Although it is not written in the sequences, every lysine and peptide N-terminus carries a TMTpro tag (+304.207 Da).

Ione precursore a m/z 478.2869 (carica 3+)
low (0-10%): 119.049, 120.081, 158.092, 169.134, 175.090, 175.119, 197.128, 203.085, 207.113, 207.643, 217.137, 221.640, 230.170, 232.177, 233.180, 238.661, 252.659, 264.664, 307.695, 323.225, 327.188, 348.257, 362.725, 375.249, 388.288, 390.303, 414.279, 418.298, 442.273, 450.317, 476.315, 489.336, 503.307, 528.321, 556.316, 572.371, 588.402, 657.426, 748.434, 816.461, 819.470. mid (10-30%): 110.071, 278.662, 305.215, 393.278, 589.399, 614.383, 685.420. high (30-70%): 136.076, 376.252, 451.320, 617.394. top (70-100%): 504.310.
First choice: AQIMAYK 99%
Modifications: only the fixed ones
Elemental formula: C53[13C]14H111N11[15N]4O16S
Mass error: -1.1 ppm
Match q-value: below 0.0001
Protein match: SWI/SNF-related matrix-associated actin-dependent regulator of chromatin subfamily A member 4 (SMARCA4, P51532)
Location: 182-188
Residues the ladder does not order: none
Matched peaks: b2 = 504.310 | b3 = 617.394 | Y immonium = 136.076 | y1 = 451.320 | b1 = 376.252 | y2 = 614.383 | a3 = 589.399 | y3 = 685.420 | whole tag = 305.215 | a2 = 476.315 | b4 = 748.434 | a1 = 348.257 | internal MA-CO = 175.090 | y4 = 816.461 | y2++ = 307.695 | b5 = 819.470 | internal MA = 203.085

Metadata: Sample: Homo sapiens. Sample conditions: strain: LNCaP; material: nuclear lysate. The peptides result from digestion with trypsin. MS instrument: Orbitrap Exploris 480 | fragmentation: HCD.